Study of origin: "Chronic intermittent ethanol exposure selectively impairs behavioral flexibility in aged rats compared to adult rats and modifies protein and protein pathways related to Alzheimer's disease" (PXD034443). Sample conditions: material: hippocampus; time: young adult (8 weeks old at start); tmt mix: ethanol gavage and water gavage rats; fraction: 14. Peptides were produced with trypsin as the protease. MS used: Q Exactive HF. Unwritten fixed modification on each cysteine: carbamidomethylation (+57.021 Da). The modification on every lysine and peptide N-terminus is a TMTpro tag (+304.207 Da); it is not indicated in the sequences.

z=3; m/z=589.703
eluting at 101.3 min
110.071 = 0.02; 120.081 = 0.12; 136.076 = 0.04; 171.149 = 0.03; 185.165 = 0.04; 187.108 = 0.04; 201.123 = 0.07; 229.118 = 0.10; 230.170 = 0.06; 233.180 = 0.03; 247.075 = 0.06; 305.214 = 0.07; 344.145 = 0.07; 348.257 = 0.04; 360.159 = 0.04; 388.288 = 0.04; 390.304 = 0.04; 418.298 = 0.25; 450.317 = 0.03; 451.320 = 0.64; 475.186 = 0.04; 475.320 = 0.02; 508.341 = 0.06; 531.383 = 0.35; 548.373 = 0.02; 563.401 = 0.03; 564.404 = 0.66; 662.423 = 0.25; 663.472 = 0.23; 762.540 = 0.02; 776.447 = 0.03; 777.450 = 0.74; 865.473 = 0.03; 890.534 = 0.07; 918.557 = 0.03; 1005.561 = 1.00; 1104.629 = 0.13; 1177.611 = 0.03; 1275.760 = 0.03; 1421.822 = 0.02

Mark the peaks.
451.320: y1 +K
564.404: y2 +L
663.472: y3 +V
762.540: y4 +V
418.298: b1 +I
531.383: b2 +L
662.423: b3 +M
777.450: b4 +D
890.534: b5 +L
1005.561: b6 +D
1104.629: b7 +V
390.304: a1
201.123: DL-CO internal
229.118: DL internal
247.075: MD internal
344.145: DLD internal
360.159: LMD internal
475.186: MDLD internal
305.214: tag ion

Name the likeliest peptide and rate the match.
ILMDLDVVLK (confidence 99%)

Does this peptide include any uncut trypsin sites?
There are none.